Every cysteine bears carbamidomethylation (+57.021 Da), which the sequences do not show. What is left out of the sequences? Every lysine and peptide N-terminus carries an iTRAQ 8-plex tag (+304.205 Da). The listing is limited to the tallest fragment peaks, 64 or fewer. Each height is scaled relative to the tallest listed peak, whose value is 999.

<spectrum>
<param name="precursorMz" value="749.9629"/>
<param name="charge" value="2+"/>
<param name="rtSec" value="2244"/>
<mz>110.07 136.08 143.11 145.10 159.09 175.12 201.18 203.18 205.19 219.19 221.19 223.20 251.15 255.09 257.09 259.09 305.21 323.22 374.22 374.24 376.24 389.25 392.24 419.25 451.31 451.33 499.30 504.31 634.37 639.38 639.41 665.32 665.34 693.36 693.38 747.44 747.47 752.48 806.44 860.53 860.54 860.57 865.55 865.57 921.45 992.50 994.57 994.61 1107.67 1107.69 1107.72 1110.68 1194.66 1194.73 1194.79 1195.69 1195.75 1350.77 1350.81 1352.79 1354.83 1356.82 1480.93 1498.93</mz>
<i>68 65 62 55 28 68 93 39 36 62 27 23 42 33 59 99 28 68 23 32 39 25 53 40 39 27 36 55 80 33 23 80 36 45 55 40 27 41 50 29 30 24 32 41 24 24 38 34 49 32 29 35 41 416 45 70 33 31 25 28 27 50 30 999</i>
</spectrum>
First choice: SLEILHILTR
How sure: probable
Elemental formula: C61[13C]7H119N18[15N]O18
Precursor mass error: -4.9 ppm
Share of listed intensity explained: 39%
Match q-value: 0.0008
Taxon: Felis catus
Order taken from the database: L8-T9
Annotation: imm(H) at 110.07; y1 at 175.12; y3 at 389.25; b1 at 392.24; b6(2+) at 499.30; b3 at 634.37; y5 at 639.38; y6 at 752.48; b5 at 860.54; y7 at 865.57; y8 at 994.61; y9 at 1107.69; b7 at 1110.68; parent at 1498.93

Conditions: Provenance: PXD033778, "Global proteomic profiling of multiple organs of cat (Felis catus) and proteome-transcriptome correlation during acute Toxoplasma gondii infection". Taxonomy: Felis catus. Recorded for this sample: time: 7 days post-infection. The peptides result from digestion with trypsin. MS used: TripleTOF 5600.